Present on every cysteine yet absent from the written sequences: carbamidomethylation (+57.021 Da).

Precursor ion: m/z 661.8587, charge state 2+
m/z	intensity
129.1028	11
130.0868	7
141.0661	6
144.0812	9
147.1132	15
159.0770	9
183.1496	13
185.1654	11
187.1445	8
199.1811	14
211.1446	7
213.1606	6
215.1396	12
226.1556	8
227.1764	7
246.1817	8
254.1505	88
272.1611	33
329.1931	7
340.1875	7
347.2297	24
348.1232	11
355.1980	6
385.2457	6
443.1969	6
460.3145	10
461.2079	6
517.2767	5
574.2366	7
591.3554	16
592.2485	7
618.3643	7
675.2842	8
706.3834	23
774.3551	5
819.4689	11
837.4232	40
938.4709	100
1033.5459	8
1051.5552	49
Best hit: GTILTMDMLTVK
Confidence: 99%
Mods: none
Chemical formula: C57H103N13O18S2
Precursor error: +3.2 ppm
Share of listed intensity explained: 80%
Cleavages seen: 10 of 11
Order not fixed by the main ion series: G1-T2
Assignments:
938.47,y(8)
254.15,b(3)-H2O
1051.56,y(9)
837.42,y(7)
272.16,b(3)
347.23,y(3)
706.38,y(6)
591.36,y(5)
147.11,y(1)
199.18,int(IL-CO)
215.14,int(TI)
129.10,y(1)-H2O
348.12,int(TMD)
460.31,y(4)
159.08,b(2)
246.18,y(2)
1033.55,y(9)-H2O
187.14,int(TI-CO)
130.09,y(1)-NH3
227.18,int(IL)
141.07,b(2)-H2O
385.25,b(4)
461.21,int(LTMD)
517.28,y(9)-H2O^2+

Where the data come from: Species: Homo sapiens. Precursors were fragmented using HCD.